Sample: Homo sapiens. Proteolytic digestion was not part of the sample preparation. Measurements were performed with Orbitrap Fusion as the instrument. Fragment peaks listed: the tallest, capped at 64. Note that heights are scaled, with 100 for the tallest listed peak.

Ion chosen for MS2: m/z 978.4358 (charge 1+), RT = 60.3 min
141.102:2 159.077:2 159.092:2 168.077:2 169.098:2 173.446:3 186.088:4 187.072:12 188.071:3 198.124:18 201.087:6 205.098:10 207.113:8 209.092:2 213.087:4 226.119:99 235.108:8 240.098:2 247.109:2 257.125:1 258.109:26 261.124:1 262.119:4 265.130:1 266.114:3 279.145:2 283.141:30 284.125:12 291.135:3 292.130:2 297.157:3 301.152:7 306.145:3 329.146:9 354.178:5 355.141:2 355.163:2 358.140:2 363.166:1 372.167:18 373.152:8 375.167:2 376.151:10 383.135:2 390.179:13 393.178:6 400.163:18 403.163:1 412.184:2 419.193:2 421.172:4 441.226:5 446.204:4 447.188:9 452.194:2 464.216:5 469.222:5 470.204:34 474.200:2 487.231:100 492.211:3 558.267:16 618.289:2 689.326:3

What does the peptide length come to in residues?
The peptide is 9 residues long.

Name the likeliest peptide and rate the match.
GEAYAPQGW
Match confidence: 99%

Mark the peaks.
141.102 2 unknown
159.077 2 a2
159.092 2 Imm-W
168.077 2 unknown
169.098 2 unknown
173.446 3 unknown
186.088 4 unknown
187.072 12 b2
188.071 3 unknown
198.124 18 unknown
201.087 6 unknown
205.098 10 y1
207.113 8 unknown
209.092 2 unknown
213.087 4 unknown
226.119 99 unknown
235.108 8 unknown
240.098 2 unknown
247.109 2 unknown
257.125 1 unknown
258.109 26 b3
261.124 1 unknown
262.119 4 y2
265.130 1 unknown
266.114 3 unknown
279.145 2 unknown
283.141 30 internal PQG
284.125 12 unknown
291.135 3 unknown
292.130 2 unknown
297.157 3 internal APQ
301.152 7 unknown
306.145 3 internal AYA
329.146 9 unknown
354.178 5 internal APQG
355.141 2 unknown
355.163 2 unknown
358.140 2 unknown
363.166 1 unknown
372.167 18 y3-18
373.152 8 unknown
375.167 2 unknown
376.151 10 unknown
383.135 2 unknown
390.179 13 y3
393.178 6 a4
400.163 18 unknown
403.163 1 b4-18
412.184 2 unknown
419.193 2 unknown
421.172 4 b4
441.226 5 unknown
446.204 4 unknown
447.188 9 unknown
452.194 2 unknown
464.216 5 a5
469.222 5 y4-18
470.204 34 y4-17
474.200 2 b5-18
487.231 100 y4
492.211 3 b5
558.267 16 y5
618.289 2 unknown
689.326 3 unknown

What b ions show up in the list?
b2, b3, b4 and b5.